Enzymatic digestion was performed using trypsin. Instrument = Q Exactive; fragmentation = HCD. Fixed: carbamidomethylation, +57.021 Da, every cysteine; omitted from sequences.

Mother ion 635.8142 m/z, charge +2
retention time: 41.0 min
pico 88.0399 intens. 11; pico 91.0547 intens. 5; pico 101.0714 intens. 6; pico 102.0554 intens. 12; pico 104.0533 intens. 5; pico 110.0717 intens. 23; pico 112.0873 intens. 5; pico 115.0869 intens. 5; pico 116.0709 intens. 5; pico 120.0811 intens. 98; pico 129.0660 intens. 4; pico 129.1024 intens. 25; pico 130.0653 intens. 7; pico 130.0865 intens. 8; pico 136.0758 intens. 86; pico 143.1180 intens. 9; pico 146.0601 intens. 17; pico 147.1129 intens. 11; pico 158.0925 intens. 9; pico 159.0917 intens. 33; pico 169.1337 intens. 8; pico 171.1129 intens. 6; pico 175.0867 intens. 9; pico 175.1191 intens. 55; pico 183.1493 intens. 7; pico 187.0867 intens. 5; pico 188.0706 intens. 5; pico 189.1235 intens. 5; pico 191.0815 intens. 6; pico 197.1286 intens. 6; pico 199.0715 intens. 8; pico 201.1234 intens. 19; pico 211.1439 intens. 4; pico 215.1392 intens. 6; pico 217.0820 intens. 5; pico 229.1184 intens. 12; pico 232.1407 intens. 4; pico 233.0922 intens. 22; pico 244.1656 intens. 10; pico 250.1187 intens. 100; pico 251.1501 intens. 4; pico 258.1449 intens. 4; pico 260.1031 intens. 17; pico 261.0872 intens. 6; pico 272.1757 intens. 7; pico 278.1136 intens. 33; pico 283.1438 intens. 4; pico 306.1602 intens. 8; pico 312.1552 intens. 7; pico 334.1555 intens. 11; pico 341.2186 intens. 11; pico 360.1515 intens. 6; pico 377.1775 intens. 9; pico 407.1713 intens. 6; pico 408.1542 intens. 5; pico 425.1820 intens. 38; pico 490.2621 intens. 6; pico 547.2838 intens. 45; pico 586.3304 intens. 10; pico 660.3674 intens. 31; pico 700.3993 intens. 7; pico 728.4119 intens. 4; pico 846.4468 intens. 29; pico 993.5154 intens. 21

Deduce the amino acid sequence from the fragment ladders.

In neutral form, the 2+ precursor at m/z 635.8142 has a mass of 1269.614 Da.

y ladder from the C-terminus, baseline water + proton = 19.018:
y1 175.1191: +156.1013 = R
y3 377.1775: +202.0584 = tentatively A + M, or D + S, order unknown
y4 490.2621: +113.0846 = L/I
y5 547.2838: +57.0217 = G
y6 660.3674: +113.0836 = L/I
y7 846.4468: +186.0794 = W
y8 993.5154: +147.0686 = F
Interval from the last y ion to the full peptide (MH+): 277.11 = tentatively N + Y, order unknown

In the b series, reading runs from the N-terminus and begins at a proton (1.007):
b2 278.1136: +277.1063 = tentatively N + Y, order unknown
b3 425.1820: +147.0684 = F

What the steps support is <277.1063>FWLGL<202.0584>R; they leave the rest open. L is written for L/I.

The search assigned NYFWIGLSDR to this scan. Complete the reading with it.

NY accounts for the 277.1063 gap (calc. 277.106).
SD accounts for the 202.0584 gap (calc. 202.059).
Calculated mass 1269.614 Da; observed 1269.614 Da.

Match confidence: 99%
Fragment ions:
  250.1187 a2
  120.0811 immonium F
  136.0758 immonium Y
  175.1191 y1
  547.2838 y5
  425.1820 b3
  278.1136 b2
  159.0917 immonium W
  660.3674 y6
  846.4468 y7
  993.5154 y8
  201.1234 int LS
  260.1031 b2-H2O
  88.0399 immonium D
  334.1555 int FW
  143.1180 int IG-CO
  158.0925 y1-NH3
  377.1775 y3
  306.1602 int FW-CO
  261.0872 b2-NH3
  360.1515 y3-NH3
  490.2621 y4
  171.1129 int IG
  407.1713 b3-H2O
  112.0873 immonium R-NH3
  408.1542 b3-NH3
  258.1449 int GLS